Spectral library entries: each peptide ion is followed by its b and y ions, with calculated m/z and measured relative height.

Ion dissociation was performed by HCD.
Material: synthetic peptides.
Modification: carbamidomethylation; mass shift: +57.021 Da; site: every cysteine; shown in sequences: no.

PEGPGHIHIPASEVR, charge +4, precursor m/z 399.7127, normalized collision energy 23
175.119: 56 <y1>
227.103: 46 <b2>
245.635: 40 <y4²⁺>
274.187: 189 <y2>
275.805: 20 <b8³⁺>
284.124: 17 <b3>
288.132: 12 <b6²⁺>
313.500: 47 <b9³⁺>
329.680: 863 <y6²⁺>
345.851: 87 <b10³⁺>
369.530: 176 <b11³⁺>
386.222: 37 <y7²⁺>
398.540: 37 <b12³⁺>
403.230: 127 <y3>
413.204: 999 <b8²⁺>
457.249: 99 <y13³⁺>
469.746: 664 <b9²⁺>
490.262: 417 <y4>
500.264: 28 <y14³⁺>
511.293: 17 <y9²⁺>
518.272: 14 <b10²⁺>
553.791: 94 <b11²⁺>
561.299: 189 <y5>
575.257: 17 <b6>
658.352: 236 <y6>
688.341: 65 <b7>
825.400: 64 <b8>
938.484: 13 <b9>

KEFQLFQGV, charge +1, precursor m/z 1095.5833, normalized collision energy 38
118.086: 115 <y1>
258.145: 999 <b2>
303.166: 118 <y3>
405.213: 882 <b3>
533.272: 627 <b4>
646.356: 432 <b5>
793.424: 270 <b6>

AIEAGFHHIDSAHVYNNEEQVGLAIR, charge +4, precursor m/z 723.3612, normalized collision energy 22
175.119: 47 <y1>
185.128: 96 <b2>
288.203: 47 <y2>
314.171: 34 <b3>
314.711: 65 <y6²⁺>
359.240: 145 <y3>
378.740: 64 <y7²⁺>
472.324: 95 <y4>
529.346: 999 <y5>
550.267: 77 <b15³⁺>
626.296: 34 <b17³⁺>
628.414: 363 <y6>
669.310: 345 <b18³⁺>
693.831: 26 <b13²⁺>
712.324: 419 <b19³⁺>
743.365: 53 <b14²⁺>
755.010: 523 <b20³⁺>
756.473: 289 <y7>
788.033: 118 <b21³⁺>
807.040: 95 <b22³⁺>
824.897: 47 <b15²⁺>
836.079: 40 <y22³⁺>
859.758: 46 <y23³⁺>
881.918: 54 <b16²⁺>
885.515: 119 <y8>
902.772: 141 <y24³⁺>
938.940: 75 <b17²⁺>
1003.461: 227 <b18²⁺>
1067.983: 216 <b19²⁺>
1132.012: 296 <b20²⁺>

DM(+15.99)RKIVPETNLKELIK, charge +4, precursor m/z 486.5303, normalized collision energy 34
147.113: 684 <y1>
187.144: 19 <y3²⁺>
260.197: 251 <y2>
263.070: 21 <b2>
274.136: 46 <b4²⁺>
315.713: 16 <y5²⁺>
330.679: 173 <b5²⁺>
373.281: 65 <y3>
380.213: 271 <b6²⁺>
395.568: 272 <y10³⁺>
428.739: 62 <b7²⁺>
466.285: 25 <y12³⁺>
479.800: 99 <y8²⁺>
481.266: 34 <b12³⁺>
493.260: 96 <b8²⁺>
502.324: 162 <y4>
524.280: 37 <b13³⁺>
543.784: 54 <b9²⁺>
544.322: 74 <y9²⁺>
547.266: 120 <b4>
561.975: 55 <b14³⁺>
592.848: 999 <y10²⁺>
600.806: 84 <b10²⁺>
630.419: 128 <y5>
642.382: 108 <y11²⁺>
657.348: 65 <b11²⁺>
660.350: 101 <b5>
743.503: 42 <y6>
759.418: 137 <b6>
785.917: 38 <b13²⁺>
842.459: 51 <b14²⁺>
856.471: 113 <b7>
857.545: 27 <y7>
958.593: 91 <y8>
1087.636: 28 <y9>

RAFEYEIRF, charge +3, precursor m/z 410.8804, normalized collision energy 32
166.086: 999 <y1>
228.146: 84 <b2>
322.187: 115 <y2>
375.214: 524 <b3>
435.271: 608 <y3>
504.257: 807 <b4>
564.314: 500 <y4>
667.320: 105 <b5>
727.377: 220 <y5>

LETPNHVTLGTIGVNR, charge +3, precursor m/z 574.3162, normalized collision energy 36
175.119: 156 <y1>
243.134: 629 <b2>
279.672: 27 <y5²⁺>
289.162: 74 <y2>
344.182: 64 <b3>
346.672: 14 <b6²⁺>
388.230: 92 <y3>
415.248: 5 <y8²⁺>
445.252: 999 <y4>
503.272: 12 <b9²⁺>
558.336: 302 <y5>
583.836: 140 <y11²⁺>
640.857: 35 <y12²⁺>
659.383: 164 <y6>
667.359: 8 <b13²⁺>
689.383: 106 <y13²⁺>
692.336: 61 <b6>
716.405: 658 <y7>
739.907: 134 <y14²⁺>
791.405: 55 <b7>
804.429: 18 <y15²⁺>
829.489: 270 <y8>
892.452: 57 <b8>
930.537: 877 <y9>
1005.536: 19 <b9>
1029.605: 345 <y10>
1062.558: 35 <b10>
1163.605: 24 <b11>
1166.664: 91 <y11>
1280.707: 55 <y12>
1377.760: 8 <y13>

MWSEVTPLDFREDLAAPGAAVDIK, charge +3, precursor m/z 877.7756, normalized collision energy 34
147.113: 516 <y1>
260.197: 999 <y2>
318.127: 893 <b2>
375.224: 491 <y3>
385.724: 91 <y8²⁺>
405.159: 212 <b3>
474.292: 254 <y4>
534.202: 126 <b4>
545.329: 231 <y5>
616.366: 97 <y6>
633.270: 51 <b5>
673.388: 321 <y7>
734.318: 42 <b6>
770.441: 860 <y8>
786.923: 431 <y15²⁺>
841.478: 233 <y9>
844.436: 70 <y16²⁺>
912.515: 104 <y10>
949.505: 496 <y18²⁺>
1000.028: 332 <y19²⁺>
1025.599: 107 <y11>
1049.563: 198 <y20²⁺>
1114.084: 38 <y21²⁺>
1157.600: 332 <y22²⁺>
1572.838: 56 <y15>
1898.002: 42 <y18>

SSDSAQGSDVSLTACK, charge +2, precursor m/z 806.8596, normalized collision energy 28
147.113: 51 <y1>
175.071: 93 <b2>
290.098: 183 <b3>
307.143: 192 <y2>
377.130: 169 <b4>
378.181: 219 <y3>
448.167: 209 <b5>
479.228: 313 <y4>
576.226: 110 <b6>
583.280: 49 <y11²⁺>
592.312: 115 <y5>
618.798: 20 <y12²⁺>
633.247: 46 <b7>
679.344: 342 <y6>
719.828: 7 <y14²⁺>
720.279: 14 <b8>
778.413: 139 <y7>
835.306: 32 <b9>
893.440: 149 <y8>
934.375: 40 <b10>
980.472: 205 <y9>
1021.407: 9 <b11>
1037.493: 999 <y10>
1134.491: 12 <b12>
1165.552: 319 <y11>
1235.539: 8 <b13>
1236.589: 173 <y12>
1306.576: 11 <b14>
1323.621: 57 <y13>
1438.648: 20 <y14>

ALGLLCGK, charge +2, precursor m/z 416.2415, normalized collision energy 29
147.113: 21 <y1>
185.128: 210 <b2>
204.134: 88 <y2>
242.150: 96 <b3>
295.670: 10 <y5²⁺>
355.234: 6 <b4>
364.165: 355 <y3>
380.723: 23 <y7²⁺>
477.249: 269 <y4>
590.333: 73 <y5>
647.354: 999 <y6>
760.439: 46 <y7>